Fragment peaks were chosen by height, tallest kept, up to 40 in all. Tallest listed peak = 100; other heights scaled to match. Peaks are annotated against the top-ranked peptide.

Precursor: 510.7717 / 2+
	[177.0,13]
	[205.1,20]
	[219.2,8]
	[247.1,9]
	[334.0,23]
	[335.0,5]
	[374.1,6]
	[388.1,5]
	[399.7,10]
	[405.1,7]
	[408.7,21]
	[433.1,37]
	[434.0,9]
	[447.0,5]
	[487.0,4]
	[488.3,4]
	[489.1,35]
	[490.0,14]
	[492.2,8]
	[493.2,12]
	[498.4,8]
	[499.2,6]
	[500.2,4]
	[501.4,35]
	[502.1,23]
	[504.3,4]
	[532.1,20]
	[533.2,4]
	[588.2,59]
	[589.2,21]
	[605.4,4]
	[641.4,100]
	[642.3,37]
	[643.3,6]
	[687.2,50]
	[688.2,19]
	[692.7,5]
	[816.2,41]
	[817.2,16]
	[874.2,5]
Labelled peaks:
| m/z | ion |
|---|---|
| 177.0 | a2 |
| 205.1 | b2 |
| 334.0 | b3 |
| 374.1 | y3 |
| 399.7 | y7-H2O²⁺ |
| 405.1 | a4 |
| 408.7 | y7²⁺ |
| 433.1 | b4 |
| 434.0 | b4+i |
| 489.1 | y4 |
| 490.0 | y4+i |
| 501.4 | p-H2O²⁺ |
| 532.1 | b5 |
| 533.2 | b5+i |
| 588.2 | y5 |
| 589.2 | y5+i |
| 687.2 | y6 |
| 688.2 | y6+i |
| 816.2 | y7 |
| 817.2 | y7+i |
| 874.2 | b8 |
Sequence: GFEVVDNIK (almost certain)
Mods: none | Share of listed intensity explained: 64% | Backbone bonds with an ion: 6 of 8 | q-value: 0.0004 | Protein match: Peroxidase (KP509_04G091600, A0A8T2UVC5) | Protein positions: 105-113 | Species: Ceratopteris richardii | Neutral mass: 1019.529 Da

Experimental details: The analysed material came from Ceratopteris richardii. Conditions of this sample: run type: fraction series; material: frond extract; extract: native extract, size exclusion chromatography. Digestion was done with trypsin. For these measurements the instrument was Orbitrap Fusion. Fragments were measured at unit resolution, so match them within 0.5 m/z.